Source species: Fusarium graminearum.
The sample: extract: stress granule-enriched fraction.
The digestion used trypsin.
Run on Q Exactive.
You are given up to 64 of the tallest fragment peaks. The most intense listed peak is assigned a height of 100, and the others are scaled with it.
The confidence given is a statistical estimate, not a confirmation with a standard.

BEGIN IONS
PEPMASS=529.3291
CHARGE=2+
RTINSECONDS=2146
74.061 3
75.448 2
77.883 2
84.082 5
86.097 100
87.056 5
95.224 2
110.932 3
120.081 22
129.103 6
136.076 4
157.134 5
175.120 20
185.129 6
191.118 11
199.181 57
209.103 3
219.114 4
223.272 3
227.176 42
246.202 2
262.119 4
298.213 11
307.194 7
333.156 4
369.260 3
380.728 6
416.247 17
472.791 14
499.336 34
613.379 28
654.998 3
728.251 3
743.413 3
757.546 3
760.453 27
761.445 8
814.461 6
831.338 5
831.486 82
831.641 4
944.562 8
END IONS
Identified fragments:
175.120  y1 +R
499.336  y4 +PVK
613.379  y5 +N
307.194  y5++
760.453  y6 +F
380.728  y6++
831.486  y7 +A
416.247  y7++
944.562  y8 +L
472.791  y8++
227.176  b2 +LL
298.213  b3 +A
814.461  y7-NH3
199.181  a2
157.134  internal-LA-CO
185.129  internal-LA
191.118  internal-AF-CO
219.114  internal-AF
262.119  internal-FN
333.156  internal-AFN
84.082  Imm-K-NH3
86.097  Imm-L/I
87.056  Imm-N
120.081  Imm-F
First choice: LLAFNPVKR
P(correct): 0.99
Modifications: none; Molecular formula: C50H84N14O11; Monoisotopic mass: 1056.6444 Da; Precursor error: -0.7 ppm; Share of listed intensity explained: 89%